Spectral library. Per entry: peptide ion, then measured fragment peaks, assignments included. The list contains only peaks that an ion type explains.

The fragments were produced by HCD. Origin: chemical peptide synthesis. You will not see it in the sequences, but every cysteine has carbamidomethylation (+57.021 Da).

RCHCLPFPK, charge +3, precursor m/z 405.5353
110.07|24 Imm-H
120.08|35 Imm-F
129.10|137 y_1-H2O+
130.09|40 y_1-NH3+
133.04|70 Imm-C(cam)
147.11|99 y_1+
217.13|100 int PF-CO
226.15|116 y_2-H2O+
227.60|206 b_3++
244.17|661 y_2+
244.65|103 y_4++
245.13|52 int PF
246.13|73 int CL-CO
274.12|48 int CL
307.62|999 b_4++
317.14|53 b_2+
364.16|796 b_5++
381.20|120 y_6++
391.24|61 y_3+
399.53|48 p-H2O+++
399.86|96 p-NH3+++
412.69|247 b_6++
426.20|31 a_3+
449.73|47 y_7++
454.20|323 b_3+
486.22|565 b_7++
488.29|932 y_4+
534.75|33 b_8++
601.37|152 y_5+
614.23|167 b_4+
727.31|222 b_5+
761.40|146 y_6+
971.43|51 b_7+
Match confidence: 0.99

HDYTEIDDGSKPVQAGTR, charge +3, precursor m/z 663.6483
110.07|363 Imm-H
136.08|21 Imm-Y
169.13|66 int PV-CO
175.12|54 y_1+
197.13|34 int PV
198.12|28 int SK-H2O
216.13|66 int SK
225.10|18 a_2+
231.10|41 int TE
235.08|22 b_2-H2O+
251.10|49 int DY-CO
253.09|283 b_2+
279.10|32 int DY
288.08|15 int DDG
325.19|49 int PVQ
333.19|43 y_3+
362.13|38 int DYT-H2O
364.71|52 y_7++
376.15|28 int YTE-H2O
380.14|30 int DYT
387.20|15 y_4-NH3+
394.16|20 int YTE
396.22|16 int PVQA
398.15|99 b_3-H2O+
404.22|77 y_4+
416.16|69 b_3+
428.75|30 y_8++
499.19|54 b_4-H2O+
500.78|26 y_10++
509.19|24 int DYTE
514.27|17 y_5-H2O+
515.26|34 y_5-NH3+
517.20|32 b_4+
532.28|137 y_5+
558.30|26 y_11++
615.81|19 y_12++
618.25|19 a_5+
628.23|48 b_5-H2O+
631.35|97 y_6+
646.25|137 b_5+
710.40|16 y_7-H2O+
711.38|45 y_7-NH3+
728.40|999 y_7+
759.33|53 b_6+
787.39|25 y_15++
856.50|37 y_8+
874.36|45 b_7+
926.44|16 y_17++
943.54|30 y_9+
989.38|38 b_8+
1000.55|77 y_10+
1046.40|18 b_9+
1115.57|34 y_11+
1133.44|25 b_10+
1230.61|75 y_12+
1343.69|17 y_13+
Match confidence: 0.99

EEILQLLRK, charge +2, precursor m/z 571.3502
129.10|10 y_1-H2O+
147.11|26 y_1+
231.10|30 a_2+
241.08|26 b_2-H2O+
242.15|10 int LQ
259.09|143 b_2+
303.21|43 y_2+
354.17|47 b_3-H2O+
372.18|95 b_3+
385.77|32 y_6++
416.30|55 y_3+
442.31|149 y_7++
467.25|24 b_4-H2O+
485.26|26 b_4+
498.30|18 b_8++
506.83|44 y_8++
511.33|11 int QLLR
529.38|93 y_4+
562.35|999 p-H2O++
595.31|15 b_5-H2O+
613.32|18 b_5+
640.41|14 y_5-NH3+
657.44|167 y_5+
726.40|17 b_6+
770.52|171 y_6+
883.61|72 y_7+
995.59|31 b_8+
Match confidence: 0.99